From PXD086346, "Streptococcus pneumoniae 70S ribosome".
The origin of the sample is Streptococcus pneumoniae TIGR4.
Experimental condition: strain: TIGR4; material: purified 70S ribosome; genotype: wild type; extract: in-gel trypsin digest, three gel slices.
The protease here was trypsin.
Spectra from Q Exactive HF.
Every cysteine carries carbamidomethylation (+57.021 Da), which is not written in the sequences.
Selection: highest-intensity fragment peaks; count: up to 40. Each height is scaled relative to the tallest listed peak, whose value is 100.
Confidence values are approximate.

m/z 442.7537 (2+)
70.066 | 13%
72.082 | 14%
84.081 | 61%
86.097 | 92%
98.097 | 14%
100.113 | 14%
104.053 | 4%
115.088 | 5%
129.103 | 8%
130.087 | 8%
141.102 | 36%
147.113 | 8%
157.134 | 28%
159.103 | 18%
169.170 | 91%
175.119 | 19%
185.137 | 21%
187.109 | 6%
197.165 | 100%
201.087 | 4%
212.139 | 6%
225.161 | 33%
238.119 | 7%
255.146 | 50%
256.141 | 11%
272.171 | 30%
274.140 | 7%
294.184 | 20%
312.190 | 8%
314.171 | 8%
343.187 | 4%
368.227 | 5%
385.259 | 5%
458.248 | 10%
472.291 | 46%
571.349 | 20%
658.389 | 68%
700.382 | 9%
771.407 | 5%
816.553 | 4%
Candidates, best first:
1. LAELWPR, 99%
PTMs: none
Theoretical neutral mass: 883.4916 Da
Mass error: +1.4 ppm
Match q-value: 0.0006
Protein: LicD3 protein (licD3, A0A0H2UQH6)
Location: 67-73
Species: Streptococcus pneumoniae
Measured neutral mass: 883.493 Da
What each peak is:
70.066 | 13% immonium P
72.082 | 14% none
84.081 | 61% none
86.097 | 92% immonium L/I
98.097 | 14% none
100.113 | 14% none
104.053 | 4% none
115.088 | 5% none
129.103 | 8% none
130.087 | 8% none
141.102 | 36% none
147.113 | 8% none
157.134 | 28% a2
159.103 | 18% none
169.170 | 91% none
175.119 | 19% y1
185.137 | 21% none
187.109 | 6% none
197.165 | 100% none
201.087 | 4% none
212.139 | 6% none
225.161 | 33% none
238.119 | 7% none
255.146 | 50% y2-NH3
256.141 | 11% none
272.171 | 30% y2
274.140 | 7% none
294.184 | 20% none
312.190 | 8% none
314.171 | 8% b3
343.187 | 4% none
368.227 | 5% none
385.259 | 5% none
458.248 | 10% y3
472.291 | 46% none
571.349 | 20% none
658.389 | 68% none
700.382 | 9% y5
771.407 | 5% y6
816.553 | 4% none